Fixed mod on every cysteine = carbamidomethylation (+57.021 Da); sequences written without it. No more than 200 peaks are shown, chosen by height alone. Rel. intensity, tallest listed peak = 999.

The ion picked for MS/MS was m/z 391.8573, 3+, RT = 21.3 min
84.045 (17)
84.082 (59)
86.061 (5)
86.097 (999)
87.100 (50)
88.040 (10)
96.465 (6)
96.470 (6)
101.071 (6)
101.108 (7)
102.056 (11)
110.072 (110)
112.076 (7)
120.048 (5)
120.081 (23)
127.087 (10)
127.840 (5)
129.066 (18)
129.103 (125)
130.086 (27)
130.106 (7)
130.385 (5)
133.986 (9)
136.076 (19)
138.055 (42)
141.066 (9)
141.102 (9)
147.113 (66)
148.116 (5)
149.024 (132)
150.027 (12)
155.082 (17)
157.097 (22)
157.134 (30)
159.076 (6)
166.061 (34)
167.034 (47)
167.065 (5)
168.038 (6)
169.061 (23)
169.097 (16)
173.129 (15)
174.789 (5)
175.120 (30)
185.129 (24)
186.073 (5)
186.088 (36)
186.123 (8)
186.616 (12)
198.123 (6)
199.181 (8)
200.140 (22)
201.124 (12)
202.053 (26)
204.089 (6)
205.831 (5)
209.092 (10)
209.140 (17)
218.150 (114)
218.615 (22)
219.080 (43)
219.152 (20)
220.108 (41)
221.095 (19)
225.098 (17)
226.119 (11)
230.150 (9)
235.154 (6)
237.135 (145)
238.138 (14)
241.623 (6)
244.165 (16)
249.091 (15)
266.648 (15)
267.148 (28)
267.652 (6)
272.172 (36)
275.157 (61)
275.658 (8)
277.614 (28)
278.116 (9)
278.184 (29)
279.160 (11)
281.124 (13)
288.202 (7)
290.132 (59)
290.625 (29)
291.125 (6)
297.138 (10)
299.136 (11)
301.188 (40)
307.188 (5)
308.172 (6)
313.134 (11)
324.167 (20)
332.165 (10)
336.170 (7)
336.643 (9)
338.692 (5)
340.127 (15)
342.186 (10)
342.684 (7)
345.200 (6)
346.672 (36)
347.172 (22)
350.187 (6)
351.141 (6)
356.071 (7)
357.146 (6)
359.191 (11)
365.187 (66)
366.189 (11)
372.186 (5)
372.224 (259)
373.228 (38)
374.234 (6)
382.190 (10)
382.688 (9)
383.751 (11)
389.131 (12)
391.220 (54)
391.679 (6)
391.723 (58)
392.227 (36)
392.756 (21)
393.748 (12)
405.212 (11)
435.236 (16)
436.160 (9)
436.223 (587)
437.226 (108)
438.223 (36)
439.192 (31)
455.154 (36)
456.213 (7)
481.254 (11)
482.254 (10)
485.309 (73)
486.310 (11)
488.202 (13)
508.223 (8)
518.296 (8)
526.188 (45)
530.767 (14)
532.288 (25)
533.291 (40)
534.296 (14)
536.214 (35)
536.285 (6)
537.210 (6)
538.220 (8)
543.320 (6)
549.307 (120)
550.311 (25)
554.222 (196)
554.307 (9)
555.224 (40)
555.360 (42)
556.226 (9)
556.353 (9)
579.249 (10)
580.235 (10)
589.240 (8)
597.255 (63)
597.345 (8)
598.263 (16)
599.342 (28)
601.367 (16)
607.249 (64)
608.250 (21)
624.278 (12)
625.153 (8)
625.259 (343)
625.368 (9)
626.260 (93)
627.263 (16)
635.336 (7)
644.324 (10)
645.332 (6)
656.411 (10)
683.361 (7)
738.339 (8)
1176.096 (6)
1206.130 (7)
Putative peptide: VHSDDAIAM[Oxidation]AK, probability 99%
Mods: oxidation on M9
Calculated monoisotopic mass: 1172.5496 Da
Error: +0.4 ppm
Bonds covered: 9 of 10
Neutral mass: 1172.550 Da
Order taken from the database: V1-H2
Annotation: y1 147.113, y2 218.150, y3 365.187, y4 436.223, y4 2+ 218.615, y5 549.307, y5 2+ 275.157, b2 237.135, b3 324.167, b4 439.192, b5 554.222, b5 2+ 277.614, b6 625.259, b6 2+ 313.134, b7 738.339, y1-H2O 129.103, y1-NH3 130.086, y2-H2O 200.140, y2-NH3 201.124, y3-CH4SO 301.188, y3-H2O 347.172, y4-CH4SO 372.224, y4-CH4SO 2+ 186.616, y5-CH4SO 485.309, b5-H2O 536.214, b6-H2O 607.249, a2 209.140, int(AI-CO) 157.134, int(AI) 185.129, int(AM[Oxidation]) 219.080, int(HS) 225.098, int(IAM[Oxidation]) 332.165, int(HSD) 340.127, int(SDDA) 389.131, int(HSDD) 455.154, K-NH3 immonium 84.082, L/I immonium 86.097, D immonium 88.040, K immonium 101.108, H immonium 110.072, L/I immonium isotope 87.100, y1-H2O isotope 130.106, y1 isotope 148.116, y2 isotope 219.152, b2 isotope 238.138, y5 2+ isotope 275.658, b5 2+ isotope 278.116, y3 isotope 366.189, y4-CH4SO isotope 373.228, y4-CH4SO 2nd isotope 374.234, y4 isotope 437.226, y5-CH4SO isotope 486.310, y5 isotope 550.311, b5 isotope 555.224, b5 2nd isotope 556.226, b6-H2O isotope 608.250, b6 isotope 626.260, b6 2nd isotope 627.263

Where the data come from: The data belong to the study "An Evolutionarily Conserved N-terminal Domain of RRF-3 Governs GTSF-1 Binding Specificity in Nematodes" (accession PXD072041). Organisms in this study: Caenorhabditis briggsae and Pristionchus pacificus. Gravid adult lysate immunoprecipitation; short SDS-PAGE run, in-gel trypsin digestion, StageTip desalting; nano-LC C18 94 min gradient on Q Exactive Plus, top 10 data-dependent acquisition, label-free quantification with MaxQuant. The sample: material: whole animals (gravid adults); genotype: wild type; treatment: IgG control (rabbit IgG); time: adult; extract: immunoprecipitation. Protein digestion was performed with trypsin. Instrument: Q Exactive Plus; fragmentation: HCD.